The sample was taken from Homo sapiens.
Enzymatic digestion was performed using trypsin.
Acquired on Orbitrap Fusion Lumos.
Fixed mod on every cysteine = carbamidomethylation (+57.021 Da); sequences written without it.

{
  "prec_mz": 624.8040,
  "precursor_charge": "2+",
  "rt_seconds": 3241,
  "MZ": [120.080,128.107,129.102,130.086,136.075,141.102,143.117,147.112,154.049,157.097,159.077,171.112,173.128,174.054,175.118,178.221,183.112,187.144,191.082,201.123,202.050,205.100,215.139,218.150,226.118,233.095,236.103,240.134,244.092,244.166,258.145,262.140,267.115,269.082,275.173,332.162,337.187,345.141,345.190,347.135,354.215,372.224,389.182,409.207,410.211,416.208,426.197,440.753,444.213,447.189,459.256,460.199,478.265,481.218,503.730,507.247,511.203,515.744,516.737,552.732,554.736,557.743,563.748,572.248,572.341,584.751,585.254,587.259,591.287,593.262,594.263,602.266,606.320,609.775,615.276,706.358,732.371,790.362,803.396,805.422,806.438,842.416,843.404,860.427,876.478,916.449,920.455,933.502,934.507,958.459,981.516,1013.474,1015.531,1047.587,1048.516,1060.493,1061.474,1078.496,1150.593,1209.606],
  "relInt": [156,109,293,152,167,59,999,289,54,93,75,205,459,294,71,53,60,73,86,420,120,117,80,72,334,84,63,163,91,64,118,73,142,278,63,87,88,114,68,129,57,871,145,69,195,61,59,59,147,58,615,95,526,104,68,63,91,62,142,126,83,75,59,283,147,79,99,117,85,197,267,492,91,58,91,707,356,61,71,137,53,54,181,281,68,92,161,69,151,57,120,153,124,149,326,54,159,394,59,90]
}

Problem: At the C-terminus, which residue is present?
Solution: It is lysine (K).

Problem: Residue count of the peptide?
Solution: The peptide has 10 residues.

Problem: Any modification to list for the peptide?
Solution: Yes, report dioxidation on W3.

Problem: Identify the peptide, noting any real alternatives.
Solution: {"GIW[Dioxidation]QCLSPQK": 0.90}

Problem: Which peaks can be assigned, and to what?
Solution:
mz,ion
143.117,a(2)
372.224,y(3)
459.256,y(4)
1078.496,y(8)
732.371,y(6)
129.102,y(1)-H2O
147.112,y(1)
860.427,y(7)
171.112,b(2)
843.404,y(7)-NH3
1061.474,y(8)-NH3
130.086,y(1)-NH3
572.341,y(5)
389.182,b(3)
258.145,y(2)-NH3
275.173,y(2)
790.362,b(6)
354.215,y(3)-H2O
842.416,y(7)-H2O
1060.493,y(8)-H2O

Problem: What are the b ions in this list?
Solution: b2, b3 and b6.

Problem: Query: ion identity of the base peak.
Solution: m/z 143.117: a(2), the first 2 residues (GI), charge 1+, minus CO.

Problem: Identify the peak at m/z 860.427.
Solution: The peak at m/z 860.427 is y(7): the last 7 residues (QCLSPQK), charge 1+.